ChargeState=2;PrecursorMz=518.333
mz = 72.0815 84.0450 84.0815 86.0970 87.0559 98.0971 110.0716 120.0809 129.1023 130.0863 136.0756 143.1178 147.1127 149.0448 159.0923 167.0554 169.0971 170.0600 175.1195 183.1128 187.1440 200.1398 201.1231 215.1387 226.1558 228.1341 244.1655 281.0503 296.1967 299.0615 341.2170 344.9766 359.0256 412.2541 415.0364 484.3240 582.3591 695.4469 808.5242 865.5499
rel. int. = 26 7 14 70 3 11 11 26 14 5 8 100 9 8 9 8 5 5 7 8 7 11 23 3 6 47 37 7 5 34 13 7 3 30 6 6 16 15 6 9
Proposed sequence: [+57.0215]-LGLLGLPAPK
Probability: 0.85
Chemical formula: C49H86N12O12
Monoisotopic mass: 1034.6488 Da
Explained intensity: 63%
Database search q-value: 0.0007
Protein: Cell division cycle 5-like protein (CDC5L, Q99459)
Protein's organism: Homo sapiens
Fragment matches:
imm(K-NH3): 84.0815
imm(L/I): 86.0970
y1-H2O: 129.1023
y1-NH3: 130.0863
a1: 143.1178
y1: 147.1127
internal PA: 169.0971
a2: 200.1398
y2-H2O: 226.1558
b2: 228.1341
y2: 244.1655
b3: 341.2170
y4: 412.2541
y6: 582.3591
y7: 695.4469
y8: 808.5242
y9: 865.5499

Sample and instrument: The sample material stems from Homo sapiens. Sample details: strain: HEK293T; material: cells; treatment: paclitaxel (mitotic arrest); time: mitosis; medium: DMEM with 10% fetal bovine serum; extract: anti-FLAG immunoprecipitation, in-gel digest. Proteolytic enzyme: trypsin. These are HCD spectra acquired on Q Exactive HF.